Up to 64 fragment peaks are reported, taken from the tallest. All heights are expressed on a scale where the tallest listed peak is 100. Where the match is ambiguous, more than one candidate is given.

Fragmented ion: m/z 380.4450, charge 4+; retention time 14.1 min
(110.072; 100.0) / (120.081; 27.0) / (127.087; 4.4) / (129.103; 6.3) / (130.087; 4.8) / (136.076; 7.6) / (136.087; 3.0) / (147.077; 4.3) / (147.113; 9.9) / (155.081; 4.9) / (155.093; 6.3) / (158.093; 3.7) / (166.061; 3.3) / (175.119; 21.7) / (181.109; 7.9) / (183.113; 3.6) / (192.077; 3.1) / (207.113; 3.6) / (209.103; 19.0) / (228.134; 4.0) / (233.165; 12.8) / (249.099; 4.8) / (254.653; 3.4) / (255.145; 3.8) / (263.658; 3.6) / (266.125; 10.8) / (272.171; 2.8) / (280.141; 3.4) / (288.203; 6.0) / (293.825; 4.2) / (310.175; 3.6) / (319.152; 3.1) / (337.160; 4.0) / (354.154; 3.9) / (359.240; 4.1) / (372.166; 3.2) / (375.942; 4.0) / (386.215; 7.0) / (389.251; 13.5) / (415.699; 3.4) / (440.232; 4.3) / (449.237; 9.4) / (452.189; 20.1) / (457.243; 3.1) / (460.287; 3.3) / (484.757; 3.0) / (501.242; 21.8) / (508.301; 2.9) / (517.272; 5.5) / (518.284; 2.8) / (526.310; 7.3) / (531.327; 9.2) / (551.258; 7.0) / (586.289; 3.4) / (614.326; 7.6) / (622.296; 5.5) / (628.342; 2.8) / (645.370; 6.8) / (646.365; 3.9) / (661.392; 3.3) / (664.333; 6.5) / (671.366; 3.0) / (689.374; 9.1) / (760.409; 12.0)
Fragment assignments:
y1+	175.119
y2+	288.203
y3+	389.251
y4+	526.310
y4++	263.658
y5+	689.374
y6+	760.409
y7++	449.237
y8++	484.757
b2+	266.125
b3+	337.160
b4+	452.189
b5+	551.258
b6+	622.296
b8++	415.699
y1-NH3+	158.093
y4-H2O+	508.301
y4-H2O++	254.653
y4-NH3++	255.145
y5-H2O+	671.366
y7-H2O++	440.232
b2-NH3+	249.099
b3-H2O+	319.152
precursor-H2O++++	375.942
AH-CO internal	181.109
AH internal	209.103
AHA internal	280.141
HAY internal	372.166
imm H	110.072
imm Y	136.076
Call: HQADVAHAYHTLR - very high
PTMs: none
Precursor error: +1.4 ppm
Share of listed intensity explained: 60%
Cleavages seen: 11 of 12
Precursor neutral mass: 1517.751 Da

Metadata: Proteolysis was carried out with trypsin. Peptides were fragmented with HCD.